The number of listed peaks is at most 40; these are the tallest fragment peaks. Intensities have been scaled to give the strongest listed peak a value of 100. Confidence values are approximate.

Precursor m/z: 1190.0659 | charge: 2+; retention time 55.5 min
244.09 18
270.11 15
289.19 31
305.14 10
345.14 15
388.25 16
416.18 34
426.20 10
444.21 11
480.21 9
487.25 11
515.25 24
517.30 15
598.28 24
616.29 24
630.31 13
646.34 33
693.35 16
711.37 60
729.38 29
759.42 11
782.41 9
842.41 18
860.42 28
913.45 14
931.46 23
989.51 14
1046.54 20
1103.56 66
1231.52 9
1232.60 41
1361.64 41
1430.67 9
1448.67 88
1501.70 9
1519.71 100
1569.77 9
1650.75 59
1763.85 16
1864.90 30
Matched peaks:
* 289.19 = y3
* 388.25 = y4
* 517.30 = y5
* 646.34 = y6
* 759.42 = y7
* 989.51 = y9
* 1046.54 = y10
* 1103.56 = y11
* 1232.60 = y12
* 1361.64 = y13
* 1448.67 = y14
* 1519.71 = y15
* 1650.75 = y16
* 1763.85 = y17
* 1864.90 = y18
* 416.18 = b4
* 515.25 = b5
* 616.29 = b6
* 729.38 = b7
* 860.42 = b8
* 931.46 = b9
* 1430.67 = y14-H2O
* 1501.70 = y15-H2O
* 270.11 = b3-H2O
* 598.28 = b6-H2O
* 711.37 = b7-H2O
* 842.41 = b8-H2O
* 913.45 = b9-H2O
* 487.25 = a5
* 244.09 = internal DQ
* 345.14 = internal TDQ
* 444.21 = internal TDQV
Assignment: ATDQVTLMASEEGGTEIEEVAAK (99%)
Molecular formula: C98H163N25O41S
Calculated monoisotopic mass: 2378.1159 Da
Precursor mass error: +0.6 ppm
Matched intensity: 92%
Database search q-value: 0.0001
From protein: Succinate--CoA ligase [ADP-forming] subunit beta (sucC, P66871)
Protein positions: 117-139
Protein's organism: Staphylococcus aureus
Stretches of unproven order: A1-Q4, T15-E16, A21-K23

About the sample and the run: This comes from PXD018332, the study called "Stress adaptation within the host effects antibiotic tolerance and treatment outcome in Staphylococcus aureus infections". Organism of origin: Staphylococcus aureus. The sample: extract: insoluble protein fraction, trypsin digest. The proteins underwent trypsin digestion. Acquisition was done on Q Exactive.